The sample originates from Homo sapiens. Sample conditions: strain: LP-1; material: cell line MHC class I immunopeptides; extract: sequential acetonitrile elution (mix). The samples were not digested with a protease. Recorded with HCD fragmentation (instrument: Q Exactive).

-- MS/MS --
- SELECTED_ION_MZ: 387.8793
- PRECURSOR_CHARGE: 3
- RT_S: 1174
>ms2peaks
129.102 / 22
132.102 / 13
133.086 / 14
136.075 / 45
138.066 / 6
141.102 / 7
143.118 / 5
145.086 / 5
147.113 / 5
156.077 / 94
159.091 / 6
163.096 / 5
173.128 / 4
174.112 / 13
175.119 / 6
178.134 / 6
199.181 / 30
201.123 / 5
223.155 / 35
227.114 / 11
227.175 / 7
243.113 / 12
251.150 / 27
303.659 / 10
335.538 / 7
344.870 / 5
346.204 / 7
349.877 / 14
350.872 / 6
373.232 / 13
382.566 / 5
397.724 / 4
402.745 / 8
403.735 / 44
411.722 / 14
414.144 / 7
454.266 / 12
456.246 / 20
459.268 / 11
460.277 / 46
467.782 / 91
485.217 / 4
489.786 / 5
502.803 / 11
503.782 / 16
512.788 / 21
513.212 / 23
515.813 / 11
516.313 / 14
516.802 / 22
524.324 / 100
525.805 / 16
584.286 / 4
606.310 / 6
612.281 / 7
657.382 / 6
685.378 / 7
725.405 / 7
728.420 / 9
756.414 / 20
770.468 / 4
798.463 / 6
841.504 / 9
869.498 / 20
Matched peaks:
138.066	y1-H2O
156.077	y1
159.091	immonium W
223.155	a2
227.114	y2
251.150	b2
411.722	b6++
456.246	y7++
503.782	b8++
512.788	y8++
725.405	y6
Sequence: HLWTRQLAH
Confidence in the match: very high
Elemental formula: C53H80N18O12
Monoisotopic mass: 1160.6203 Da
Error: -3.6 ppm
Backbone bonds with an ion: 6 of 8
Protein: Structural maintenance of chromosomes flexible hinge domain-containing protein 1 (SMCHD1, A6NHR9)
Protein's organism: Homo sapiens
Residues whose order the peaks leave open: T4-Q6